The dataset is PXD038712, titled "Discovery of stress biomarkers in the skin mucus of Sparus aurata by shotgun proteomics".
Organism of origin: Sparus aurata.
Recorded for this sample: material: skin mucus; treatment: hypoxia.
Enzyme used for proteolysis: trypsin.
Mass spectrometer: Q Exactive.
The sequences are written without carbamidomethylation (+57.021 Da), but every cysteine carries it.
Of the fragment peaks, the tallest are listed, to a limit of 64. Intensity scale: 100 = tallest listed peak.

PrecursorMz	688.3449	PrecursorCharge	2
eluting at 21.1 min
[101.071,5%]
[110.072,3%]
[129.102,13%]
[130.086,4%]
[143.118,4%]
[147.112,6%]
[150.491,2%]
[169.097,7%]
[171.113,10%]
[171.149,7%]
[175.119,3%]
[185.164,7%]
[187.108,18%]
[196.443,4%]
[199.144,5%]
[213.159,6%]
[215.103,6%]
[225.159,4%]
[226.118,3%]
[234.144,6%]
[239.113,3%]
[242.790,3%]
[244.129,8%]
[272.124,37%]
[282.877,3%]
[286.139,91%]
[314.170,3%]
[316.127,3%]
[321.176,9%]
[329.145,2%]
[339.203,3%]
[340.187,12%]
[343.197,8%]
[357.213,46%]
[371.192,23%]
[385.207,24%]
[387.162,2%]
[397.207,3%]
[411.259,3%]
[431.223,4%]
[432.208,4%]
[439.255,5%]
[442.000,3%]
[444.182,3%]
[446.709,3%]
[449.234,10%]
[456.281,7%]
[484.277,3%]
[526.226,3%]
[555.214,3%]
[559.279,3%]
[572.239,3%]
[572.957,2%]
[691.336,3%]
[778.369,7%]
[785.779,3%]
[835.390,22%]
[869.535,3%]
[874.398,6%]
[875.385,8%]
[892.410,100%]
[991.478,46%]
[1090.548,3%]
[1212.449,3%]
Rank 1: IGDVVGGSNQQSSK (99%)
Formula: C55H94N18O23; Precursor mass error: +1.0 ppm; Bonds covered: 11 of 13; From protein: Phospholipase A2-activating protein (PLAA, A0A671YXC1); Taxon: Sparus aurata; Measured neutral mass: 1374.675 Da; Order taken from the database: I1-G2, N9-Q10
Peak annotations: [(101.071, "immonium Q"), (129.102, "y1-H2O"), (130.086, "y1-NH3"), (143.118, "a2"), (147.112, "y1"), (171.113, "b2"), (171.149, "VV-CO internal"), (187.108, "DV-CO internal"), (199.144, "VV internal"), (215.103, "DV internal"), (234.144, "y2"), (272.124, "GDV internal"), (286.139, "b3"), (314.170, "DVV internal"), (316.127, "GGSN internal"), (321.176, "y3"), (357.213, "a4"), (371.192, "GDVV internal"), (385.207, "b4"), (387.162, "GSNQ internal"), (431.223, "y4-H2O"), (432.208, "y4-NH3"), (446.709, "y9 2+"), (449.234, "y4"), (456.281, "a5"), (484.277, "b5"), (559.279, "y5-H2O"), (691.336, "y6"), (778.369, "y7"), (835.390, "y8"), (874.398, "y9-H2O"), (875.385, "y9-NH3"), (892.410, "y9"), (991.478, "y10"), (1090.548, "y11")]